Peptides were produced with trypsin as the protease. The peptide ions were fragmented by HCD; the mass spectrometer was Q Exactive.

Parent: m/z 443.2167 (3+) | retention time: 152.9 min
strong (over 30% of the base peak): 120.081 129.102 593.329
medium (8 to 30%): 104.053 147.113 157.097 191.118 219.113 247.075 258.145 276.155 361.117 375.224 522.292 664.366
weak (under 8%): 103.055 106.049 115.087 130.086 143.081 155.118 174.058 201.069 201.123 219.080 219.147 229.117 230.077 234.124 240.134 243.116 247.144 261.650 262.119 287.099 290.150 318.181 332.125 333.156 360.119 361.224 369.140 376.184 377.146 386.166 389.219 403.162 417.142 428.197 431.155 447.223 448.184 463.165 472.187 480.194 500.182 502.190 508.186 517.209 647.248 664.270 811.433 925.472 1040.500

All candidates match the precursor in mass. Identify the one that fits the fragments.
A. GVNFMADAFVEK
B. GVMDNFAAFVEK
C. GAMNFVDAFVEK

Select B (GVMDNFAAFVEK). b and y ions matched in the spectrum: 7 for A, 14 for B and 6 for C.

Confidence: 99%
Fragment matches:
104.05	imm M
115.09	internal AA-CO
120.08	imm F
129.10	a2
130.09	y1-NH3
143.08	internal AA
147.11	y1
157.10	b2
191.12	internal FA-CO
201.12	internal VE-CO
219.08	internal MD-CO
219.11	internal FA
219.15	internal FV-CO
229.12	internal VE
230.08	internal DN
234.12	internal NF-CO
247.08	internal MD
247.14	internal FV
258.15	y2-H2O
261.65	y4++
262.12	internal NF
276.16	y2
290.15	internal FAA
318.18	internal AFV
333.16	internal NFA
361.12	internal MDN
375.22	y3
376.18	internal FVE
377.15	internal DNF
389.22	internal AAFV
403.16	b4
447.22	internal AFVE
448.18	internal DNFA
500.18	b5-NH3
508.19	internal MDNF
517.21	b5
522.29	y4
593.33	y5
647.25	b6-NH3
664.27	b6
664.37	y6
811.43	y7
925.47	y8
1040.50	y9